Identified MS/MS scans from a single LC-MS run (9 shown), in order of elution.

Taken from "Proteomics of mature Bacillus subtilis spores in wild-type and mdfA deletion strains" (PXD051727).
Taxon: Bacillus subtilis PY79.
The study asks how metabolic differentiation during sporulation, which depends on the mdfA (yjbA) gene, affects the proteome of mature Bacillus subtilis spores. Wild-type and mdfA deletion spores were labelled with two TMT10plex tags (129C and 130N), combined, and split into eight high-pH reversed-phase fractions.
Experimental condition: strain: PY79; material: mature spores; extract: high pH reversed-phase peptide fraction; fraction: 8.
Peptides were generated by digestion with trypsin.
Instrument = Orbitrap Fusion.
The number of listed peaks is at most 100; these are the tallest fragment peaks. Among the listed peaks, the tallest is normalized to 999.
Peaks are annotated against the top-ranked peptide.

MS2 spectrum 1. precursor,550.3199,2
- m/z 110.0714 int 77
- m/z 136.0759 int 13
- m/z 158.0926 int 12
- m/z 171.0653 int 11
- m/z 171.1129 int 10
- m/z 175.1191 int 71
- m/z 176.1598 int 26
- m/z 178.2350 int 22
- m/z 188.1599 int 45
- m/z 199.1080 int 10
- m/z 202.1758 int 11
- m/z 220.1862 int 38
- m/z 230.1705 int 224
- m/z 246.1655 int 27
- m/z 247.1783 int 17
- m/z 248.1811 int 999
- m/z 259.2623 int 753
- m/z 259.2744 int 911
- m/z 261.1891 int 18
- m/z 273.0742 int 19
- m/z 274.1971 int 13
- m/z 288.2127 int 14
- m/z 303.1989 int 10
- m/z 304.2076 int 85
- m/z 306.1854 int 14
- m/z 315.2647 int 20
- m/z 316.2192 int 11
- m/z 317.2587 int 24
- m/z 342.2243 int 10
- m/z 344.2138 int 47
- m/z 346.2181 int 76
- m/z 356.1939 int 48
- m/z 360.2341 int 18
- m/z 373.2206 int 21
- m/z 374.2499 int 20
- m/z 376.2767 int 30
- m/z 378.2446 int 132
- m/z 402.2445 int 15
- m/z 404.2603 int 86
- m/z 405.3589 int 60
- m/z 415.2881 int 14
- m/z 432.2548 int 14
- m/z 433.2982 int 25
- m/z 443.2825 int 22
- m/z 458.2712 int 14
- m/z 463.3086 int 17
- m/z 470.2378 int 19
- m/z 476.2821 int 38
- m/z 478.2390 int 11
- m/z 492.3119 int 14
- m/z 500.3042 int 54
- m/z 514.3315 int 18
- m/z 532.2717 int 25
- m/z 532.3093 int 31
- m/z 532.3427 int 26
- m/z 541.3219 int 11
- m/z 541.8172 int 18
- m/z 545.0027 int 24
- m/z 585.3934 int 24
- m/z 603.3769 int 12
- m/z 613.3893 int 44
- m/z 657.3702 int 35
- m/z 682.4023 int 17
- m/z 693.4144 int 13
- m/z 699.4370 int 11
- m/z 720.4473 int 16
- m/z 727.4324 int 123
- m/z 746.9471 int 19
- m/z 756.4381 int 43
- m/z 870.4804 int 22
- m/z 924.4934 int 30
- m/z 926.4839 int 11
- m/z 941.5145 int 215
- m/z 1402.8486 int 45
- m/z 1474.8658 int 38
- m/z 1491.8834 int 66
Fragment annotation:
175.1191 y1
373.2206 y3
657.3702 y6
756.4381 y7
344.2138 b1
443.2825 b2
500.3042 b3
613.3893 b4
727.4324 b5
158.0926 y1-17
356.1939 y3-17
470.2378 y4-17
316.2192 a1
415.2881 a2
585.3934 a4
699.4370 a5
541.3219 precursor-18^2
541.8172 precursor-17^2
230.1705 cleaved tag
Best hit: [TMT6plex]-NVGLNPTR (confidence 90%)
Calculated monoisotopic mass: 1098.6348 Da
Mass error: -8.7 ppm
Explained intensity: 16%
Bond coverage: 6 of 7
Protein: 3-phosphoshikimate 1-carboxyvinyltransferase (aroA, P20691)
Neutral mass: 1098.625 Da
Order not fixed by the main ion series: P6-T7

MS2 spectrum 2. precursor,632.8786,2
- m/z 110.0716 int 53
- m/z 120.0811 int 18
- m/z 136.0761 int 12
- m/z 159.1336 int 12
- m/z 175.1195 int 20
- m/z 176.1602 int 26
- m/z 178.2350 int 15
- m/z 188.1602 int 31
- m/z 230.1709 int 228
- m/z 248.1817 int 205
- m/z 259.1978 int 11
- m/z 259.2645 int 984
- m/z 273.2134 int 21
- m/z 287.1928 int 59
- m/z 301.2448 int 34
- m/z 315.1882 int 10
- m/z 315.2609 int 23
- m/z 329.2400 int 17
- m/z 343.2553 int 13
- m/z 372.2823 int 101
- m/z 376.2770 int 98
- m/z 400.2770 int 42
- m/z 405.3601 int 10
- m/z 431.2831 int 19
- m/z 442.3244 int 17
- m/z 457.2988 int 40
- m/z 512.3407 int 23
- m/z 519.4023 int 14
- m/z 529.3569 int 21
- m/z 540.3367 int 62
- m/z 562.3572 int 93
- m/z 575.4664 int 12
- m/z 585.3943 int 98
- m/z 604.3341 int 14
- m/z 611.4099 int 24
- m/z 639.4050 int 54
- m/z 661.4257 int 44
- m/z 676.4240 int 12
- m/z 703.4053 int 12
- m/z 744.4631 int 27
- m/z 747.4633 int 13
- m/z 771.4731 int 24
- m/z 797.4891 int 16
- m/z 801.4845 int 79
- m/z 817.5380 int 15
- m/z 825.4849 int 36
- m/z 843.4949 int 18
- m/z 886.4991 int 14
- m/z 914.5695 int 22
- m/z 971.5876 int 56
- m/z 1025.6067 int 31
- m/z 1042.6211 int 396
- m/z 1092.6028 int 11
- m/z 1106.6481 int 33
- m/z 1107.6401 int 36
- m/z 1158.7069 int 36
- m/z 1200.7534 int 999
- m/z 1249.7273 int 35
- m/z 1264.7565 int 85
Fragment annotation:
376.2770 y1
562.3572 y2
661.4257 y3
287.1928 b1
400.2770 b2
457.2988 b3
604.3341 b4
703.4053 b5
744.4631 y4-64
801.4845 y5-64
914.5695 y6-64
540.3367 b4-64
639.4050 b5-64
825.4849 b6-64
259.1978 a1
372.2823 a2
1264.7565 precursor
230.1709 cleaved tag
Best hit: [TMT6plex]-GIGM[Oxidation]VWK[TMT6plex] (confidence 90%)
Calculated monoisotopic mass: 1263.7415 Da
Mass error: +0.9 ppm
Explained intensity: 24%
Bond coverage: 6 of 6
Protein: Putative NAD(P)H nitroreductase YfhC (yfhC, O31571)
Neutral mass: 1263.743 Da
Order not fixed by the main ion series: none

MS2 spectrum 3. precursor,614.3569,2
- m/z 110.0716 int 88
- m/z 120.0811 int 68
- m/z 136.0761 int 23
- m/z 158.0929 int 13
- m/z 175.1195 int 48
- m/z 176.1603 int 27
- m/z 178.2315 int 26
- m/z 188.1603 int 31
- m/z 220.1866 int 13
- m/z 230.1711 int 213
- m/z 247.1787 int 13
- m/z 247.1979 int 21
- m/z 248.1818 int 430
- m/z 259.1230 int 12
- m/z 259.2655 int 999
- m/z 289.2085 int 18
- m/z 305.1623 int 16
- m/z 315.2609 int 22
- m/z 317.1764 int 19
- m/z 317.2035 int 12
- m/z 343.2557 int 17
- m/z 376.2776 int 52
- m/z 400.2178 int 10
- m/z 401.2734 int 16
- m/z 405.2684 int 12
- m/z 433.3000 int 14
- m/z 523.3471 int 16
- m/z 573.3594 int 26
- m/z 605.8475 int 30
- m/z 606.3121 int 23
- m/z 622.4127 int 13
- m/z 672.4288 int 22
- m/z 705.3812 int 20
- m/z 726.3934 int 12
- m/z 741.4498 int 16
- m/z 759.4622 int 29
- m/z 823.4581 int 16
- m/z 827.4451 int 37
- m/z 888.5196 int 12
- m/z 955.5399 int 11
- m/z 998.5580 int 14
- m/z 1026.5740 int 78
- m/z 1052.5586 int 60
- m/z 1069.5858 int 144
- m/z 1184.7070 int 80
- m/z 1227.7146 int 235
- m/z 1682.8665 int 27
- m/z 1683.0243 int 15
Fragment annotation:
376.2776 y1
523.3471 y2
317.2035 b1
705.3812 b5
823.4581 y5-17
289.2085 a1
605.8475 precursor-17^2
1227.7146 precursor
120.0811 immonium F
136.0761 immonium Y
230.1711 cleaved tag
Best hit: [TMT6plex]-SAGYPFK[TMT6plex] (confidence 90%)
Calculated monoisotopic mass: 1226.7065 Da
Mass error: -5.9 ppm
Explained intensity: 22%
Bond coverage: 3 of 6
Protein: UDP-glucose 6-dehydrogenase TuaD (tuaD, O32271)
Neutral mass: 1226.699 Da
Order not fixed by the main ion series: A2-P5

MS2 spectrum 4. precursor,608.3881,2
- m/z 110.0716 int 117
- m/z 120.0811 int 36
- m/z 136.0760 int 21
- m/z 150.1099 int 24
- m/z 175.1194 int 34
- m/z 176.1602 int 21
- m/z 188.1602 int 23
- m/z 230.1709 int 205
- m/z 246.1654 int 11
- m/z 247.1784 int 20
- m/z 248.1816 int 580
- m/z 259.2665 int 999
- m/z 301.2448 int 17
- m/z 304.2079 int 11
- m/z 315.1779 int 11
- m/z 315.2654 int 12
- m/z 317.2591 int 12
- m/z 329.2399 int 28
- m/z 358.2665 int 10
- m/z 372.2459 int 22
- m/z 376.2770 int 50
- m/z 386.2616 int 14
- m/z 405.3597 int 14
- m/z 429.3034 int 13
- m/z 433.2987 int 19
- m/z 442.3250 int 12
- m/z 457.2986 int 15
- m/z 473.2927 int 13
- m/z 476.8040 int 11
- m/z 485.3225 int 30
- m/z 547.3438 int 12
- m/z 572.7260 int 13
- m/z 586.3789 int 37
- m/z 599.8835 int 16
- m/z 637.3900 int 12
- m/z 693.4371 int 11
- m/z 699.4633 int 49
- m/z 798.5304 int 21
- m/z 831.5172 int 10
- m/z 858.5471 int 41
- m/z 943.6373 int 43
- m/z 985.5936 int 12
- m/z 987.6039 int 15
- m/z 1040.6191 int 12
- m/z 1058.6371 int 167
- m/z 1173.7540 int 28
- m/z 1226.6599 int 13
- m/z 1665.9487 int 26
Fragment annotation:
175.1194 y1
372.2459 y7^2
386.2616 b2
473.2927 b3
586.3789 b4
699.4633 b5
798.5304 b6
358.2665 a2
230.1709 cleaved tag
Best hit: [TMT6plex]-GVSLIVVGSR (confidence 90%)
Calculated monoisotopic mass: 1214.7550 Da
Mass error: +5.5 ppm
Explained intensity: 14%
Bond coverage: 6 of 9
Protein: Universal stress protein YxiE (yxiE, P42297)
Neutral mass: 1214.762 Da
Order not fixed by the main ion series: G1-V2, V7-S9

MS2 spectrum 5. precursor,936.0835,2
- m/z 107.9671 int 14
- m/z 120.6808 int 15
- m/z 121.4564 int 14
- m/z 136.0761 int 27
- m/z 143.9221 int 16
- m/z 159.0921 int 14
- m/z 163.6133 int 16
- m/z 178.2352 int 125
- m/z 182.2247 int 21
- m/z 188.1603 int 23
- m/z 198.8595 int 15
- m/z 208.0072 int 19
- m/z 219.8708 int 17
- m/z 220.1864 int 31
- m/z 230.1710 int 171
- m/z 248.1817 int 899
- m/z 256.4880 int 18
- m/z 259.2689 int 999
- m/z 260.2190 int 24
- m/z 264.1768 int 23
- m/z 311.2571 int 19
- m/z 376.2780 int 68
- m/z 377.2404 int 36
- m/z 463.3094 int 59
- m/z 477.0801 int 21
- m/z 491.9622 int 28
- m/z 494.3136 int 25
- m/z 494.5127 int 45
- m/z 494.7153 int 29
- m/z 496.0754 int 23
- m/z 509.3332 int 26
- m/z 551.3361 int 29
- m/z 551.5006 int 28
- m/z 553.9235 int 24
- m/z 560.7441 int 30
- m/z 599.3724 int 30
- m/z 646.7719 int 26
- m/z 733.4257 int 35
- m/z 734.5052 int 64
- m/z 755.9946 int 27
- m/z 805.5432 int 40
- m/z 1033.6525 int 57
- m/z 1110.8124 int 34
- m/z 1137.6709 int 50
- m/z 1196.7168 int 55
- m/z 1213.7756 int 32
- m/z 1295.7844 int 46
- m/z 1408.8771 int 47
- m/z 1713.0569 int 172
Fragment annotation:
376.2780 y1
463.3094 y2
1137.6709 y8
377.2404 b1
734.5052 b2
805.5432 b3
1033.6525 b5
1196.7168 b6
1295.7844 b7
1408.8771 b8
136.0761 immonium Y
230.1710 cleaved tag
Best hit: [TMT6plex]-FK[TMT6plex]AEVYVLSK[TMT6plex] (confidence 90%)
Calculated monoisotopic mass: 1870.1537 Da
Mass error: -0.6 ppm
Explained intensity: 19%
Bond coverage: 8 of 9
Protein: Elongation factor Tu (tuf, P33166)
Neutral mass: 1870.152 Da
Order not fixed by the main ion series: E4-V5

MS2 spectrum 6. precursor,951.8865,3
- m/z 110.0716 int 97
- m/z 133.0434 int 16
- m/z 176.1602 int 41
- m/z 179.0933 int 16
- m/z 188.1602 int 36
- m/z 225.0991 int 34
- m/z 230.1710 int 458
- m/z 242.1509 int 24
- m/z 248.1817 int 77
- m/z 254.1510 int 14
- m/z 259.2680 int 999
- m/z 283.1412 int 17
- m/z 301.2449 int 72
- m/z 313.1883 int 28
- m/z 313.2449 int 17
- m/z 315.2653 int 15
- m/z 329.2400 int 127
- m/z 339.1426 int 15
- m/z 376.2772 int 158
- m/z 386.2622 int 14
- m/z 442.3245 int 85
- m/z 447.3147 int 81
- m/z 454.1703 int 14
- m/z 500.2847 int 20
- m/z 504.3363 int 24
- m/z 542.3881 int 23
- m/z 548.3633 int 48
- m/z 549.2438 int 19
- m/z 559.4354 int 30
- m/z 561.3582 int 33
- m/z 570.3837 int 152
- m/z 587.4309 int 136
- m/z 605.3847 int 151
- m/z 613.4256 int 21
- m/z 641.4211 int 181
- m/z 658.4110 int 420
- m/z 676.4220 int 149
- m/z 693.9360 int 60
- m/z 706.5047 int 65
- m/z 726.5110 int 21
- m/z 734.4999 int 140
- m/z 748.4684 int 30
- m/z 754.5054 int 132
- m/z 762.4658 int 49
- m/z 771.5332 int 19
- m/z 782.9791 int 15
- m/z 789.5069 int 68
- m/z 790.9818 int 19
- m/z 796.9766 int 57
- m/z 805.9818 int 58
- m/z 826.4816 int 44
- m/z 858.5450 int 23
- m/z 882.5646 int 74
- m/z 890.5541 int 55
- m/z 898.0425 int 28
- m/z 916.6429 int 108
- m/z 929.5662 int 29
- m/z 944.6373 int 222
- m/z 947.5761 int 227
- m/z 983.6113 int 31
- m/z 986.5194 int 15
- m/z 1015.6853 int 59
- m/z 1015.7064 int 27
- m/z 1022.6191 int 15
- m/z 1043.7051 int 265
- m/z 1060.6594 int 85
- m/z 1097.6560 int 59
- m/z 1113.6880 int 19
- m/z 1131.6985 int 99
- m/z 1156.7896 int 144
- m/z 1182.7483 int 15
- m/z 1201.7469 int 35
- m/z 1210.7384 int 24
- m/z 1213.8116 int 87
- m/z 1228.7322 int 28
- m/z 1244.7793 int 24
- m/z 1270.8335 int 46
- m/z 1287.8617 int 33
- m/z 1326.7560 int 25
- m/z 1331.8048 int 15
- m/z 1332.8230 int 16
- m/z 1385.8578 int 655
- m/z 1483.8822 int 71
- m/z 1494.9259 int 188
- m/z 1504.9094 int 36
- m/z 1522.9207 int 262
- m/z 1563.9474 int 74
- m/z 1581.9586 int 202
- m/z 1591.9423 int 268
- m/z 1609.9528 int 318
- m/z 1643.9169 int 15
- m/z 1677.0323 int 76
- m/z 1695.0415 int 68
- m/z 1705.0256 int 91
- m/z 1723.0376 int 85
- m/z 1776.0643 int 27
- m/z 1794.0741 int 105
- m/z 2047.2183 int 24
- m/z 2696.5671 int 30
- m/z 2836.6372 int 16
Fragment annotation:
376.2772 y1
504.3363 y2
561.3582 y3
658.4110 y4
1201.7469 y6
1483.8822 y9
1643.9169 y10
329.2400 b1
442.3245 b2
570.3837 b3
641.4211 b4
754.5054 b5
882.5646 b6
983.6113 b7
1097.6560 b9
1210.7384 b10
1022.6191 b8-18
301.2449 a1
542.3881 a3
613.4256 a4
726.5110 a5
1182.7483 a10
133.0434 immonium C(cam)
230.1710 cleaved tag
Best hit: [TMT6plex]-VLQALQTGGLC[Carbamidomethyl]PANWK[TMT6plex]PGQK[TMT6plex] (confidence 99%)
Calculated monoisotopic mass: 2852.6303 Da
Mass error: +2.6 ppm
Explained intensity: 25%
Bond coverage: 15 of 19
Protein: Putative peroxiredoxin YkuU (ykuU, O34564)
Neutral mass: 2852.638 Da
Order not fixed by the main ion series: P12-N14, W15-K16
Another precursor seems to contribute: [TMT6plex]-K[TMT6plex]FPLVLGGDHSIAIGTLAGTAK[TMT6plex] (3+, m/z 951.91): y2 447.3147, y3 548.3633, y4 605.3847, y5 676.4220, b2 734.4999, y6 789.5069, y7 890.5541, b4 944.6373, y8 947.5761, b5 1043.7051, y9 1060.6594, y10 1131.6985, b6 1156.7896, b7 1213.8116, y11 1244.7793, b8 1270.8335, b9 1385.8578, b10 1522.9207, b11 1609.9528, b12 1723.0376, b13 1794.0741

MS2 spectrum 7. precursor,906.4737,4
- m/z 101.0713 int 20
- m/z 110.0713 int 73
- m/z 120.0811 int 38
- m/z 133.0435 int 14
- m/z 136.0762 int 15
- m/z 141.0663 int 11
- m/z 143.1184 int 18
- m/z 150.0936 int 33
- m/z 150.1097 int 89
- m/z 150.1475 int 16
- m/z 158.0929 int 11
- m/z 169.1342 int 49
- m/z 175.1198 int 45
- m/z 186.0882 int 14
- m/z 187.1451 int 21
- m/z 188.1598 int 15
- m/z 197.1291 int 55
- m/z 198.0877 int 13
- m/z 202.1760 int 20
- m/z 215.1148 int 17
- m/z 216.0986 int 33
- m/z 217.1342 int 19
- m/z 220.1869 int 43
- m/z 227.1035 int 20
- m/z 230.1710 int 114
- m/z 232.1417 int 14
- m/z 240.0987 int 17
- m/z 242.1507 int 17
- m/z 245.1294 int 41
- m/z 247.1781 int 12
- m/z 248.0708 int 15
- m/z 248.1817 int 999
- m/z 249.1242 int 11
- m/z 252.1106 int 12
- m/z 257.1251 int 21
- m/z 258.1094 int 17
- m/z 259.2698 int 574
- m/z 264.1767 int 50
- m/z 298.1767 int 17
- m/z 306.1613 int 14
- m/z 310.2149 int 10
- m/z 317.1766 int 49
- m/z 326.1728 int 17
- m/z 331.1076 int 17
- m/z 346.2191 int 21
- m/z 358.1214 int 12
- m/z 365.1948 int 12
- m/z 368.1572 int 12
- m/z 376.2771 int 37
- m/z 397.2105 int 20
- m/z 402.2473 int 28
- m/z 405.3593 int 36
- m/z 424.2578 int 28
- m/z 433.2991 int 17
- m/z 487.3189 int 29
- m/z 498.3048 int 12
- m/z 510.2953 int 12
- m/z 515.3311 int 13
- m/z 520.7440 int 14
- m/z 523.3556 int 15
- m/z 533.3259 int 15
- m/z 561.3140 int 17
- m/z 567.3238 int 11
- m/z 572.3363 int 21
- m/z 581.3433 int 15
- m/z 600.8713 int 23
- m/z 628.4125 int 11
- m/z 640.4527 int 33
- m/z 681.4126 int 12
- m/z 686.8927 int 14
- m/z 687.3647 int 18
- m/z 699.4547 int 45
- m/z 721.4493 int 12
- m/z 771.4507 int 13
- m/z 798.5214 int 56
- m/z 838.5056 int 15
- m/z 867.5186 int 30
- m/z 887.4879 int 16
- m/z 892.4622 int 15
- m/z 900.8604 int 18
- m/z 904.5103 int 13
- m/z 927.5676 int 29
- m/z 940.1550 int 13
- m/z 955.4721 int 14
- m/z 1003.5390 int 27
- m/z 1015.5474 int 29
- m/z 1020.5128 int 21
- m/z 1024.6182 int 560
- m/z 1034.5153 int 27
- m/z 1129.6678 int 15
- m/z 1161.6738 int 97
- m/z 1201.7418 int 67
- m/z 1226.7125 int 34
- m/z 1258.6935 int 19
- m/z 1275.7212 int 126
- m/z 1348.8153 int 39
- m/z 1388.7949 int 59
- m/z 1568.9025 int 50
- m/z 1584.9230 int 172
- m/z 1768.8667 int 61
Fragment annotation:
175.1198 y1
232.1417 y2
402.2473 y4
515.3311 y5
628.4125 y6
699.4547 y7
798.5214 y8
927.5676 y9
1024.6182 y10
1161.6738 y11
581.3433 y11^2
1275.7212 y12
1388.7949 y13
1584.9230 y15
1034.5153 b8
158.0929 y1-17
215.1148 y2-17
498.3048 y5-17
572.3363 y11-18^2
1258.6935 y12-17
186.0882 int. AGG
198.0877 int. GSA-18
216.0986 int. GSA
298.1767 int. TPV
310.2149 int. PVI
326.1728 int. PEV
365.1948 int. INH
397.2105 int. PEVA
424.2578 int. PVIN
510.2953 int. PEVAI
561.3140 int. PVINH
101.0713 immonium Q
110.0713 immonium H
120.0811 immonium F
133.0435 immonium C(cam)
230.1710 cleaved tag
Best hit: [TMT6plex]-GASC[Carbamidomethyl]TITNIGSAGGQWFTPVINHPEVAILGIGR (confidence 90%)
Calculated monoisotopic mass: 3621.8929 Da
Mass error: -7.5 ppm
Explained intensity: 37%
Bond coverage: 14 of 32
Protein: Dihydrolipoyllysine-residue acetyltransferase component of pyruvate dehydrogenase complex (pdhC, P21883)
Neutral mass: 3621.866 Da
Order not fixed by the main ion series: G1-N8, I9-T18, P19-V20, G30-I31

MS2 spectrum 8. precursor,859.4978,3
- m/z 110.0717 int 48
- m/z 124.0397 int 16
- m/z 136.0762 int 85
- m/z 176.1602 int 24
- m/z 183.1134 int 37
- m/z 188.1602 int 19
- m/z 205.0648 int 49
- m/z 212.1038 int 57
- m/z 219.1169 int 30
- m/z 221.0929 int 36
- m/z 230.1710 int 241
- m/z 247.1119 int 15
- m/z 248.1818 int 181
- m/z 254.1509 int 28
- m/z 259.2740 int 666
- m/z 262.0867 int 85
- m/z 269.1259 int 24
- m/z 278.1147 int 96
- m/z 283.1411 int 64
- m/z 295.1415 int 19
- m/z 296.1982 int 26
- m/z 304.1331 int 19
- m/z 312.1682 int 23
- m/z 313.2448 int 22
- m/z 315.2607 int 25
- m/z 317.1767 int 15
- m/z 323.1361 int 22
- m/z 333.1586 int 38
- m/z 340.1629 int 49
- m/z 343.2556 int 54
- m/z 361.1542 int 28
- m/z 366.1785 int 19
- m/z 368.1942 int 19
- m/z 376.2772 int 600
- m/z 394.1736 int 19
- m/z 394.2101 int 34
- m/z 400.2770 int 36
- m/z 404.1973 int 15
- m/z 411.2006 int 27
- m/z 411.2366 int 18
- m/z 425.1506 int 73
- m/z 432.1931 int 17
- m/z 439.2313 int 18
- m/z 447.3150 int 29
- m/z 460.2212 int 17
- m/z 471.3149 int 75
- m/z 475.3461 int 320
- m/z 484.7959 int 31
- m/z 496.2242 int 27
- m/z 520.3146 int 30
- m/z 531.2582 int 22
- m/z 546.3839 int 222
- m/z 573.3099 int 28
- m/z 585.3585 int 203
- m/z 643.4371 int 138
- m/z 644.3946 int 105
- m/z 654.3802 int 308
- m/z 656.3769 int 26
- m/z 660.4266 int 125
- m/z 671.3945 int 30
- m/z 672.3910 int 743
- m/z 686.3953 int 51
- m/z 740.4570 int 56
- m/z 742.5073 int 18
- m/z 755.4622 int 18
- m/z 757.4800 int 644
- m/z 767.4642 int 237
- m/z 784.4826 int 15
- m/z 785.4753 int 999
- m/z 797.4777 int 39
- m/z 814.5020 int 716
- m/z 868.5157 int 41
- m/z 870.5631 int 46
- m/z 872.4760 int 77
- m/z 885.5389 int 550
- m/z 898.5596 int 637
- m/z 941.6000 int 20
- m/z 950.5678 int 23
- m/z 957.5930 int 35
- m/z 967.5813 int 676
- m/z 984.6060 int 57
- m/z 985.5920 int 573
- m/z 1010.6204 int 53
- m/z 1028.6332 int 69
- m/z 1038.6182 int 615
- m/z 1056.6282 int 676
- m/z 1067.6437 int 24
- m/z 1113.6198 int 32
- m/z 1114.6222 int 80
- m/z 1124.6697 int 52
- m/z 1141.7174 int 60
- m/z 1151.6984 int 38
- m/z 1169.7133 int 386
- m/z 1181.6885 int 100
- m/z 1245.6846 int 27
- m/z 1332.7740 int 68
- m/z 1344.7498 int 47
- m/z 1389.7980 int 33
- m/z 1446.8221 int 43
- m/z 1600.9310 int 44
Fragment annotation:
376.2772 y1
447.3150 y2
546.3839 y3
643.4371 y4
742.5073 y5
573.3099 b3
686.3953 b4
872.4760 b5
1113.6198 b7
110.0717 immonium H
230.1710 cleaved tag
Best hit: [TMT6plex]-VDELWIQPSSSLLHVPVAK[TMT6plex] (confidence 90%)
Calculated monoisotopic mass: 2575.4780 Da
Mass error: -2.5 ppm
Explained intensity: 11%
Bond coverage: 9 of 18
Protein: 5-methyltetrahydropteroyltriglutamate--homocysteine methyltransferase (metE, P80877)
Neutral mass: 2575.472 Da
Order not fixed by the main ion series: V1-E3, I6-Q7, P8-H14

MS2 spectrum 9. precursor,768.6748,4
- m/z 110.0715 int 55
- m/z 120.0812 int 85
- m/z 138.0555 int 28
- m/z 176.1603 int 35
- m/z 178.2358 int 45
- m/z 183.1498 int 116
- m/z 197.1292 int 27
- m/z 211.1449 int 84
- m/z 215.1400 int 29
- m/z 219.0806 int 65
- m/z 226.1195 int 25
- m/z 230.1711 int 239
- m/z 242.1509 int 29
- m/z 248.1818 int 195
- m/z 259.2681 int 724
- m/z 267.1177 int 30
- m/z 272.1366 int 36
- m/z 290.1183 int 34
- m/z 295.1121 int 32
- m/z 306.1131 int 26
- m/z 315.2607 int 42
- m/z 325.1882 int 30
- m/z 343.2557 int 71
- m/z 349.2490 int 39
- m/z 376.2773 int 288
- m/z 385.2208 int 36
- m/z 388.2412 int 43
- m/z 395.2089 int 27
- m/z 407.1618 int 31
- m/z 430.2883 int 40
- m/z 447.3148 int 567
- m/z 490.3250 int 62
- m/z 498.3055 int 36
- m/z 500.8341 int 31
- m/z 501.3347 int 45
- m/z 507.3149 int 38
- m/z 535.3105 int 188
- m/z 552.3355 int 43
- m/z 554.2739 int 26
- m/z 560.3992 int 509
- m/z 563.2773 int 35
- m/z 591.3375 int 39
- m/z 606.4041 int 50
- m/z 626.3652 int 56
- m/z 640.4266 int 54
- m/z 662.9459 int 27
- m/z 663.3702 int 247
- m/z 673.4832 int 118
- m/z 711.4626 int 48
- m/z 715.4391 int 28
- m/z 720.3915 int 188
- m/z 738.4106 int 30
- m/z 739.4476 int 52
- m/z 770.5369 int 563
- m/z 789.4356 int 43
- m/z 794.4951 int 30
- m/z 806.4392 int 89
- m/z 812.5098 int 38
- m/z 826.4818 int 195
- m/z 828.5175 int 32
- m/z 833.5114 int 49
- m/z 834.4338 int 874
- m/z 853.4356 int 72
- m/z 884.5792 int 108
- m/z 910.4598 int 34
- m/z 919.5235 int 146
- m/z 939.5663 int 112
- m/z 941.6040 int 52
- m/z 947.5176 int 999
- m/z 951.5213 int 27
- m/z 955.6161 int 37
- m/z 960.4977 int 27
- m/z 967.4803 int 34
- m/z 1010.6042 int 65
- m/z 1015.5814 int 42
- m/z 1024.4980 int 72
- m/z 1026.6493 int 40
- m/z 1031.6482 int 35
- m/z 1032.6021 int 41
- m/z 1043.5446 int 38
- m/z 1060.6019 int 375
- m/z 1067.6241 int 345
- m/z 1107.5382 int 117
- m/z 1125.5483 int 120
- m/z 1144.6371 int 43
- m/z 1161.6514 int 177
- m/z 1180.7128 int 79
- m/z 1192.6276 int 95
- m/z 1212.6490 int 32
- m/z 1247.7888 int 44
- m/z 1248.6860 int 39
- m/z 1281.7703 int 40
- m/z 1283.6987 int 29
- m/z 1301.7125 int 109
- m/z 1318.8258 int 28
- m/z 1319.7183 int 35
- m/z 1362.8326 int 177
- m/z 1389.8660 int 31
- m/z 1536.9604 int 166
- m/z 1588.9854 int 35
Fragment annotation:
376.2773 y1
447.3148 y2
560.3992 y3
673.4832 y4
770.5369 y5
884.5792 y6
955.6161 y7
1026.6493 y8
388.2412 b2
535.3105 b3
663.3702 b4
720.3915 b5
834.4338 b6
947.5176 b7
1060.6019 b8
1161.6514 b9
1248.6860 b10
1319.7183 b11
430.2883 y2-17
1281.7703 y11-64
1301.7125 b11-18
507.3149 a3
806.4392 a6
919.5235 a7
1032.6021 a8
183.1498 int. PL-28
197.1292 int. IT-18
211.1449 int. PL
215.1400 int. IT
219.0806 int. AM[Oxidation]
267.1177 int. M[Oxidation]F-28
290.1183 int. AM[Oxidation]A
295.1121 int. M[Oxidation]F
306.1131 int. SAM[Oxidation]
325.1882 int. NPL
407.1618 int. TSAM[Oxidation]
120.0812 immonium F
230.1711 cleaved tag
Best hit: [TMT6plex]-TGFQGNLITSAM[Oxidation]FLTAM[Oxidation]AANPLIAK[TMT6plex] (confidence 99%)
Calculated monoisotopic mass: 3070.6601 Da
Mass error: +3.3 ppm
Explained intensity: 61%
Bond coverage: 18 of 24
Protein: Putative malate transporter YflS (yflS, O34726)
Neutral mass: 3070.670 Da
Order not fixed by the main ion series: T1-G2, M12-M17